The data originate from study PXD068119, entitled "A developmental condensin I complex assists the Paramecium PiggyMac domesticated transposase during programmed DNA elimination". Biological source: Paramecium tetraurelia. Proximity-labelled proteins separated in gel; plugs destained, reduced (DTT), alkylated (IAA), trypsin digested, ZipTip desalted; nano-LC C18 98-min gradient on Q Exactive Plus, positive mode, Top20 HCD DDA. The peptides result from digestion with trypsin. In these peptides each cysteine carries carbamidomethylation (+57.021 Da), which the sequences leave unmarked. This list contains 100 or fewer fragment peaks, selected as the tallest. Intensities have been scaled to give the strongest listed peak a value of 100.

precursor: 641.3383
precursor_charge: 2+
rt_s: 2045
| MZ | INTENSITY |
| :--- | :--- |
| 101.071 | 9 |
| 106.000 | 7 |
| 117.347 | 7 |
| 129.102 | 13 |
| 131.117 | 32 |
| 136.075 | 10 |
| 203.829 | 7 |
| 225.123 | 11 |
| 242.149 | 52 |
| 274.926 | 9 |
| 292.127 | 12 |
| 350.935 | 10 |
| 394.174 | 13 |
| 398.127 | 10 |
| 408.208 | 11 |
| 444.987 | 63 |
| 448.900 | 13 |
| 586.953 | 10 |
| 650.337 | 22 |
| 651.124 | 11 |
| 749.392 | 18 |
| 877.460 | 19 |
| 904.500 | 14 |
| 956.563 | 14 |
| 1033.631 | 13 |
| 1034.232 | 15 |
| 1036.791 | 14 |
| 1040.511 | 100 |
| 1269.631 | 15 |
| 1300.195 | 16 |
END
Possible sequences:
1) IQYQVIESSSK 99%
Mods: none | Elemental formula: C56H92N14O20 | Theoretical neutral mass: 1280.6612 Da | Share of listed intensity explained: 49% | Measured neutral mass: 1280.662 Da | Residues the ladder does not order: I1-Q2, I6-E7, S8-K11
What each peak is: y4 (408.208), y6 (650.337), y7 (749.392), y8 (877.460), y9 (1040.511), b2 (242.149), y1-H2O (129.102), b2-NH3 (225.123), int(QY) (292.127), Q immonium (101.071), Y immonium (136.075)